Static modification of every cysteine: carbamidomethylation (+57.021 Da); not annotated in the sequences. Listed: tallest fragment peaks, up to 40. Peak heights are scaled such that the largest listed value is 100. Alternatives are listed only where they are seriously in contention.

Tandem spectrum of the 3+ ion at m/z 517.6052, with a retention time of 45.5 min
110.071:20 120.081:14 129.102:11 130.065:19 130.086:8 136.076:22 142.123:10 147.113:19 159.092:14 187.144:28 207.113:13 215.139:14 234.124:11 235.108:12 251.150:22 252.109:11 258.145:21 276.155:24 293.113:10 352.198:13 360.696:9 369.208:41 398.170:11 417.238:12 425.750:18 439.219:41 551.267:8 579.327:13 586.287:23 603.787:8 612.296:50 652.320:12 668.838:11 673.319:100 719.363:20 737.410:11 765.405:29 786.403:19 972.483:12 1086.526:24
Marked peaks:
673.319,y5
612.296,y9++
439.219,y3
765.405,b6
187.144,a2
276.155,y2
1086.526,y8
586.287,y4
251.150,internal LH
136.076,imm(Y)
258.145,y2-H2O
719.363,y11++
110.071,imm(H)
786.403,y6
147.113,y1
215.139,b2
120.081,imm(F)
159.092,imm(W)
352.198,internal TLH
579.327,b5
207.113,internal SF-CO
972.483,y7
235.108,internal SF
252.109,internal HN
129.102,y1-H2O
668.838,y10++
737.410,a6
398.170,internal SFY
293.113,internal YE
130.086,y1-NH3
603.787,y9-NH3++
Possible peptides:
- LTLHNWLSFYEK	near certain
Mods: none | Formula: C75H107N17O19 | Monoisotopic mass: 1549.7929 Da | Precursor error: +0.6 ppm | Share of listed intensity explained: 82% | Bonds covered: 11 of 11 | Precursor neutral mass: 1549.794 Da

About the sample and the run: Sample details: run type: standard. Peptides were fragmented with HCD. Material: synthetic peptides.